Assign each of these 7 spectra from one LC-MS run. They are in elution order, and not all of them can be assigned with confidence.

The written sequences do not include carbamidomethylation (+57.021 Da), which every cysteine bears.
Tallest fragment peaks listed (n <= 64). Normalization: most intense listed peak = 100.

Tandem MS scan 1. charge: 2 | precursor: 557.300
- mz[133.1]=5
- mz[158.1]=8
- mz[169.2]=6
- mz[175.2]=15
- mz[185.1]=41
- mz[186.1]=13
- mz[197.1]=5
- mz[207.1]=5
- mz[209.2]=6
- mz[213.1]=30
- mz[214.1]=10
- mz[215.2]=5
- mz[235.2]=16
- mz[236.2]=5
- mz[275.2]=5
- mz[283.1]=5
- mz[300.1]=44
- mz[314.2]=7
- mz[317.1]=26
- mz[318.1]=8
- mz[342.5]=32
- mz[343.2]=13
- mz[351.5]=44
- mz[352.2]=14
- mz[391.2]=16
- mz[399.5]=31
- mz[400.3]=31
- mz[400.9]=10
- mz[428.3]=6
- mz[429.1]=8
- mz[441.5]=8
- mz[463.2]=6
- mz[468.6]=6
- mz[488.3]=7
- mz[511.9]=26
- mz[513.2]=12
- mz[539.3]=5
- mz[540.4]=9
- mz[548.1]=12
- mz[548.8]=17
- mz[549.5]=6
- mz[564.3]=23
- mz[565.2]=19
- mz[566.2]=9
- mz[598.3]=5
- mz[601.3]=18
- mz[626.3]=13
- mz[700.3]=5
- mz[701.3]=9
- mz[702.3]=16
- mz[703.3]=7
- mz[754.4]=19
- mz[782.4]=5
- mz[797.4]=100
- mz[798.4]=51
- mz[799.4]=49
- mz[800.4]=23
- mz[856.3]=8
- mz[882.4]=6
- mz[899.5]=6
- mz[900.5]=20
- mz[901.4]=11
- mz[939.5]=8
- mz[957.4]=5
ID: CRPVLQQGR
Assignment confidence: 0.99
Next best: n/a
Formula: C45H80N18O13S | Protein: Clathrin heavy chain 1 (CLTC, Q00610) | Organism: Homo sapiens
Fragment matches:
y1	175.2
y4	488.3
y5	601.3
y6	700.3
y7	797.4
y7++	399.5
b2	317.1
b5	626.3
b6	754.4
b7	882.4
b8	939.5
y1-NH3	158.1
b2-NH3	300.1
a1	133.1
a5	598.3
y7 isotope	798.4

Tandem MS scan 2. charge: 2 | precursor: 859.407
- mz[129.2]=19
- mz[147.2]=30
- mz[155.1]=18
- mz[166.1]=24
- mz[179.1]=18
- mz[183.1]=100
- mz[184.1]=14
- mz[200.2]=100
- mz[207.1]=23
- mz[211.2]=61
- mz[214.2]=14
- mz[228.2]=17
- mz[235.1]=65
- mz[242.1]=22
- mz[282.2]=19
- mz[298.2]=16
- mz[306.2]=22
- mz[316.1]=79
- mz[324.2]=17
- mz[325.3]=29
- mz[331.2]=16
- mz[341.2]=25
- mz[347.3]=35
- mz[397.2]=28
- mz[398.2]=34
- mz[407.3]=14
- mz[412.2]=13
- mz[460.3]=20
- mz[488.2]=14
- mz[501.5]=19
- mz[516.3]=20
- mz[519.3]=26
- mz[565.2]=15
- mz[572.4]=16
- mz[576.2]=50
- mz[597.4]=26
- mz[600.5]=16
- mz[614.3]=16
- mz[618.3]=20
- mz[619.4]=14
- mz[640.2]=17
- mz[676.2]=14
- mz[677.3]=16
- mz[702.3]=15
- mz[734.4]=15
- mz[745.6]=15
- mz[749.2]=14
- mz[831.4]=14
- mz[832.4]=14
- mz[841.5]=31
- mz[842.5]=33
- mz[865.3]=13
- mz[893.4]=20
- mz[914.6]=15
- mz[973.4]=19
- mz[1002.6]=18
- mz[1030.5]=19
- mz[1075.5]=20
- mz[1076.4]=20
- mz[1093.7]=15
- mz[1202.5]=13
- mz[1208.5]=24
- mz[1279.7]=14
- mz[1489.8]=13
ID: PLPHATQGPAATPYHC
Assignment confidence: 0.85
Next best: other (prob. 0.15)
Formula: C76H112N22O22S | Protein: Large ribosomal subunit protein uL4m (MRPL4, Q9BYD3) | Organism: Homo sapiens
Fragment matches:
y1	179.1
y2	316.1
y4	576.2
y5	677.3
y9	973.4
y11	1202.5
b2	211.2
b5	516.3
y2-H2O	298.2
a2	183.1
a5	488.2
b7 or y14-H2O++	745.6

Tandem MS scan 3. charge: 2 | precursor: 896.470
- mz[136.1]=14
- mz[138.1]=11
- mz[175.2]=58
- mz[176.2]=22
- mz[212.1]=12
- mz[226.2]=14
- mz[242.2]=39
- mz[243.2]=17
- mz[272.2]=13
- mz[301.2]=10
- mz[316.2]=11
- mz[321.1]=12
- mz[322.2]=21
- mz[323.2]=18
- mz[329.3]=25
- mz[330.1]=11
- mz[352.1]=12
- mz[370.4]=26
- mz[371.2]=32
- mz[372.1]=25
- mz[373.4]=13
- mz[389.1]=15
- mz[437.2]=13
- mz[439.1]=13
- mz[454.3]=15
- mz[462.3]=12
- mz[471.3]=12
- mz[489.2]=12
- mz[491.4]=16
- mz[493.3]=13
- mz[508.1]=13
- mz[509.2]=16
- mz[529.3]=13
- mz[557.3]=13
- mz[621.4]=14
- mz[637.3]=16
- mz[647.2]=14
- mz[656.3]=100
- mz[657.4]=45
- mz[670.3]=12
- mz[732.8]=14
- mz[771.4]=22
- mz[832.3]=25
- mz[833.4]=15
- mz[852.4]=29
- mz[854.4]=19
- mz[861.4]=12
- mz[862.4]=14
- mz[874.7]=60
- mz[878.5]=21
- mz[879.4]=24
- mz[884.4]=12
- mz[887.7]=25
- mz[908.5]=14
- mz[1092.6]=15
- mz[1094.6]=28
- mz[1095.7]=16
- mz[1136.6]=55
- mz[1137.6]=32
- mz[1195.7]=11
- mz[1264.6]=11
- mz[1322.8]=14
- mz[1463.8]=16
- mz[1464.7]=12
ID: TARPGGGTPLLN[+0.9840]GAGPGAAR
Assignment confidence: 0.80
Next best: other (prob. 0.20)
Fragment matches:
y1	175.2
y5	471.3
y8	656.3
y9	771.4
y10	884.4
y12	1094.6
y13	1195.7
y17	1463.8
b3	329.3
b10	908.5
b12	1136.6
b14	1264.6
y5-NH3	454.3
a3	301.2
a8	670.3
precursor-H2O++	887.7
y8 isotope	657.4
y12 isotope	1095.7
b12 isotope	1137.6
y17 isotope	1464.7

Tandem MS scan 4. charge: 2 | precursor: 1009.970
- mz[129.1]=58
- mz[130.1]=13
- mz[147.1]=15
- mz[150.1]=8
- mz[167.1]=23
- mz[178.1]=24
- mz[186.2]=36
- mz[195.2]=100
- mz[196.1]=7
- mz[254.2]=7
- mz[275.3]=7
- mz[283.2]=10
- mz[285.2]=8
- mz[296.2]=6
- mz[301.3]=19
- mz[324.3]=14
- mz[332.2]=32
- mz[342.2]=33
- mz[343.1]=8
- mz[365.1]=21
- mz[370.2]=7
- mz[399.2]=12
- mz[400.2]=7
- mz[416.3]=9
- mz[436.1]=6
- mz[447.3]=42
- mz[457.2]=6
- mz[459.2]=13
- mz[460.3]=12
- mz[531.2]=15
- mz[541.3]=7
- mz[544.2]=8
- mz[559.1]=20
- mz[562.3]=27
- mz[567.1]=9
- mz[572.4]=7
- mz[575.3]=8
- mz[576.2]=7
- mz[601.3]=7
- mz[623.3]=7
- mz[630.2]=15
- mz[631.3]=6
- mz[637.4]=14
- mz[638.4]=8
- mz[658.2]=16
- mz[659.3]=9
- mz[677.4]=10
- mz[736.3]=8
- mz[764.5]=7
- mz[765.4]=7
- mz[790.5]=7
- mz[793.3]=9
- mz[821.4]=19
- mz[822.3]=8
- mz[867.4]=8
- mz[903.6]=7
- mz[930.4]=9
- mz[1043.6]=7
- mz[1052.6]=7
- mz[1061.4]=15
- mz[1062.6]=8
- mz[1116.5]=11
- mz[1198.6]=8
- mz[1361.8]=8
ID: GHFGCVYHGTLLDN[+0.9840]DGKK
Assignment confidence: 0.99
Next best: n/a
Formula: C88H131N25O28S | Protein: Hepatocyte growth factor receptor (MET, P08581) | Organism: Homo sapiens
Fragment matches:
y1	147.1
y2	275.3
y3	332.2
y4	447.3
y5	562.3
y6	677.4
y7	790.5
y8	903.6
y10	1061.4
y11	1198.6
y12	1361.8
b2	195.2
b3	342.2
b4	399.2
b5	559.1
b6	658.2
b7	821.4
b10	1116.5
y1-H2O	129.1
y5-H2O	544.2
y10-H2O	1043.6
b2-NH3	178.1
b3-H2O	324.3
b5-H2O	541.3
a2	167.1
a6	630.2
a7	793.3
a8	930.4
a5 or y10++	531.2
b7 isotope	822.3
y10 isotope	1062.6

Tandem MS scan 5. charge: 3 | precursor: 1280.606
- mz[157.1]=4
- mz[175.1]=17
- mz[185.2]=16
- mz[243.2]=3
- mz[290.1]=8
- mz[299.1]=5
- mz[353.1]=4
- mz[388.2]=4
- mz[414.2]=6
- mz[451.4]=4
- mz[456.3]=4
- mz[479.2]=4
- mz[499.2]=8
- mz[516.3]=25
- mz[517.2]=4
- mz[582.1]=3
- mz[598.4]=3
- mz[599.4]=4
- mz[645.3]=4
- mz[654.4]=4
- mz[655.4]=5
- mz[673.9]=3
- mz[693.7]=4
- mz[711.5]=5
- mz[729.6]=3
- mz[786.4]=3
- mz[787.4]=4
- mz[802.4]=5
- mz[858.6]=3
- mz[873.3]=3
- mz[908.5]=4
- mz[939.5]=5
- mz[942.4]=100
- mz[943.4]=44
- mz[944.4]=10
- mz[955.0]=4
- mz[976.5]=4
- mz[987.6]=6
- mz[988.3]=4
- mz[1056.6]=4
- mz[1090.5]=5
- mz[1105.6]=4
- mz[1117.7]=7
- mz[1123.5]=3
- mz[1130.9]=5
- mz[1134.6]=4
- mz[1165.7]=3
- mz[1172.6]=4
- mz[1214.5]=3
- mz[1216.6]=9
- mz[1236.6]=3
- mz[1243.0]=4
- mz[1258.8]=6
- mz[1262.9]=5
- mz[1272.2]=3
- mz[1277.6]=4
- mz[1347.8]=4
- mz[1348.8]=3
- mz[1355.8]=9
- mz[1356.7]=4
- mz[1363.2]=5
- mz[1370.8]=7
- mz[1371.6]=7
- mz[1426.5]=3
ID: IAVSTQAWNQHSGVVRPDGHSQGAPNSDPSLEPEDR as its M+1 isotope
Assignment confidence: 0.85
Next best: other (prob. 0.15)
Formula: C161H248N52O58 | Protein: Double-stranded RNA-specific adenosine deaminase (ADAR, P55265) | Organism: Homo sapiens
Fragment matches:
y1	175.1
y2	290.1
y4	516.3
y5	645.3
y8	942.4
y12	1355.8
y24++	1258.8
y26++	1370.8
b2	185.2
b11	1236.6
b7-NH3	654.4
b35-H2O+++	1216.6
y4 isotope	517.2
y8 isotope	943.4
y12 isotope	1356.7

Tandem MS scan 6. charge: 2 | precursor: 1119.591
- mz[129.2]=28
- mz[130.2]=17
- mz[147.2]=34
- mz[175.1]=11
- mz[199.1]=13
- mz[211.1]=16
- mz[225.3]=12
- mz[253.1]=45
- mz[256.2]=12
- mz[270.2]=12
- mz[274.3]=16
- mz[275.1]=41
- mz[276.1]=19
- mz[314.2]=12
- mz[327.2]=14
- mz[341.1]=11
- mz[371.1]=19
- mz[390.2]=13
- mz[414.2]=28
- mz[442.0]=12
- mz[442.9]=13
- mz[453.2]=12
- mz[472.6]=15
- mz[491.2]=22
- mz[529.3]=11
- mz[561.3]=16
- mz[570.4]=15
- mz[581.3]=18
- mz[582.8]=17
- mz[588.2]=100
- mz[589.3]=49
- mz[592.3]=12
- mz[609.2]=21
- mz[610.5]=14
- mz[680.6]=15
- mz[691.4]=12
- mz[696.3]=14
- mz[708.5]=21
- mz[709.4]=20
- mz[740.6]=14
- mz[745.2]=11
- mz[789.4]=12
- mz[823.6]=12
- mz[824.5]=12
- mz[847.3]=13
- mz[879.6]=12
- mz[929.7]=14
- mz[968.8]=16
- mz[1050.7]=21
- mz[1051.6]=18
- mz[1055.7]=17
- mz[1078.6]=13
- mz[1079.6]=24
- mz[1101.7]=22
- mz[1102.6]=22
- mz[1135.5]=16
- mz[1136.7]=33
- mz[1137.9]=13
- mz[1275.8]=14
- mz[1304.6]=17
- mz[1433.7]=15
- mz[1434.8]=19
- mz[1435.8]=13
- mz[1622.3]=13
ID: IRPLEVPTTAGPASASTPTDGAK as its M+1 isotope
Assignment confidence: 0.99
Next best: n/a
Formula: C96H161N27O34 | Protein: Proline-rich protein 12 (PRR12, Q9ULL5) | Organism: Homo sapiens
Fragment matches:
y1	147.2
y3	275.1
y4	390.2
y5	491.2
y6	588.2
y9	847.3
y12	1102.6
y19++	879.6
b2	270.2
b5	609.2
b6	708.5
b10	1078.6
b11	1135.5
b2-NH3	253.1
b5-NH3	592.3
b6-NH3	691.4
a5	581.3
a10	1050.7
y6 isotope	589.3

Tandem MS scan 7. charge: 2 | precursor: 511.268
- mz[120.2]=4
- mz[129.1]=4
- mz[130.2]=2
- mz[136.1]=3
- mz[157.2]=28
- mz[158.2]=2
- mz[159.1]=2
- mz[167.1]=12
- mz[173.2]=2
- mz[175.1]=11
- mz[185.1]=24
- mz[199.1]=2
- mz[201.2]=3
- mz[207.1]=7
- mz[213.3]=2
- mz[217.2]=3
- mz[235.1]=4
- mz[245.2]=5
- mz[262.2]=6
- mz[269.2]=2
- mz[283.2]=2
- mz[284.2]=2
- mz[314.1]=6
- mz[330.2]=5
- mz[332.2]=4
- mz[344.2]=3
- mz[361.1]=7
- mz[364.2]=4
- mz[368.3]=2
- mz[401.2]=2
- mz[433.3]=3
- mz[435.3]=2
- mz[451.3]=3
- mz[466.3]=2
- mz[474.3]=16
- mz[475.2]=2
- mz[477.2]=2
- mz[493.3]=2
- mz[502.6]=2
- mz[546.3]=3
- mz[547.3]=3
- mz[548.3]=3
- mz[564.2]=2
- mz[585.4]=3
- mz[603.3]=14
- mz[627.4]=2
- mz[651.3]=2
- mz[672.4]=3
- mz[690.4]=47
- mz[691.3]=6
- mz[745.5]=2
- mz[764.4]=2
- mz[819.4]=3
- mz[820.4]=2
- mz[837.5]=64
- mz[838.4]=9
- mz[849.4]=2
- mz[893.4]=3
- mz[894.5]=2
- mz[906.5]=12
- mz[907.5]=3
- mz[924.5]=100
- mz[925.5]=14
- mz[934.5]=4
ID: PSFSELVSR
Assignment confidence: 0.99
Next best: n/a
Formula: C45H72N12O15 | Protein: Hepatocyte growth factor receptor (MET, P08581) | Organism: Homo sapiens
Fragment matches:
y1	175.1
y2	262.2
y3	361.1
y4	474.3
y5	603.3
y6	690.4
y7	837.5
y8	924.5
b2	185.1
b3	332.2
b5	548.3
y2-NH3	245.2
y3-NH3	344.2
y5-H2O	585.4
y6-H2O	672.4
y8-H2O	906.5
b2-H2O	167.1
b3-H2O	314.1
b4-H2O	401.2
a2 or y1-H2O	157.2
Imm-F	120.2
y4 isotope	475.2
y6 isotope	691.3
y7 isotope	838.4
y8 isotope	925.5

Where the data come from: The biological source of the sample is Homo sapiens. Experimental condition: run type: fraction series; strain: HCCLM3; material: cultured cells; health: hepatocellular carcinoma; medium: DMEM with 10% fetal bovine serum; extract: whole-cell lysate tryptic peptides, high-pH reversed-phase fractionated; fraction: 4. Enzymatic digestion was performed using trypsin. The peptide ions were fragmented by HCD; the mass spectrometer was Q Exactive HF. Fragment m/z values are accurate only to about 0.5.